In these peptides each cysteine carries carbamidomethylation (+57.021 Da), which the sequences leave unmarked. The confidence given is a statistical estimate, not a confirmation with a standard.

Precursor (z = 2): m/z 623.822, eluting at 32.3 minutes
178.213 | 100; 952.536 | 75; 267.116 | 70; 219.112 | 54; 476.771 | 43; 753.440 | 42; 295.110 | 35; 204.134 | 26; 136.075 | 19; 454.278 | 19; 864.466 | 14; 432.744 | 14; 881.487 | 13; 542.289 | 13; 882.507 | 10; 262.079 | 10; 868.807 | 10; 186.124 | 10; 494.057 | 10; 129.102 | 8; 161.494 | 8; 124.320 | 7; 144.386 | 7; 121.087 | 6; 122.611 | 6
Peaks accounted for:
ion	m/z
y8	952.536
a2	267.116
y8^2+	476.771
y6	753.440
b2	295.110
y2	204.134
imm(Y)	136.075
y4	454.278
y7-NH3	864.466
y7-NH3^2+	432.744
y7	881.487
y9^2+	542.289
y2-H2O	186.124
y1-H2O	129.102
Interpretation: YMAQGK(+114.04)HIGK
Match probability: 99%
Not ruled out: none
Elemental formula: C54H87N17O15S; Calculated mass: 1245.6288 Da; Bond coverage: 6 of 9; Protein: Fatty acid synthase (FASN, P49327); Taxon: Homo sapiens; Residues the ladder does not order: G5-K6, H7-I8, G9-K10

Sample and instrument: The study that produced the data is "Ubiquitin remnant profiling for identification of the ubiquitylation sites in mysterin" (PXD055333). Source species: Homo sapiens. Peptides were produced with trypsin as the protease. Mass spectrometer: Orbitrap Fusion Lumos. Fragmentation method: HCD.